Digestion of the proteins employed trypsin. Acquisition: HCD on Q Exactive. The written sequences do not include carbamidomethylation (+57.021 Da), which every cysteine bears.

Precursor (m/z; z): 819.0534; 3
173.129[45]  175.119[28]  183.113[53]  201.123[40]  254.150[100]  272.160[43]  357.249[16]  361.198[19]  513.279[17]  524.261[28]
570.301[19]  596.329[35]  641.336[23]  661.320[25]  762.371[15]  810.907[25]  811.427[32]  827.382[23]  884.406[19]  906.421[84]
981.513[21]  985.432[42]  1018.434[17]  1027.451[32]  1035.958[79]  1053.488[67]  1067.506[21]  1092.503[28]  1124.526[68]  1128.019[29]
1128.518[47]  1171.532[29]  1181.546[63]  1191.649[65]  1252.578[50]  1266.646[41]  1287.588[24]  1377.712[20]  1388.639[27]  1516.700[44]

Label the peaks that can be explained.
a_2 173.129; y_1 175.119; b_2-H2O 183.113; b_2 201.123; b_3-H2O 254.150; b_3 272.160; y_2 361.198; y_3 524.261; y_4 661.320; y_5 762.371; y_14++ 827.382; y_15++ 884.406; y_7 906.421; y_17++ 985.432; y_18-NH3++ 1027.451; y_18++ 1035.958; y_8 1053.488; b_11 1067.506; y_19++ 1092.503; y_9 1124.526; y_20++ 1128.019; y_20++ M+1 1128.518; y_21++ 1171.532; y_10 1287.588; y_11 1388.639; y_13 1516.700

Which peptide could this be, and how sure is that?
LSALTSDNHGATYAFSGTHYWR 0.99

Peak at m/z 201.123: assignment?
Ion b_2 is the peak at m/z 201.123: the first 2 residues (LS), charge 1+.

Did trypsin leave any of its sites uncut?
None present.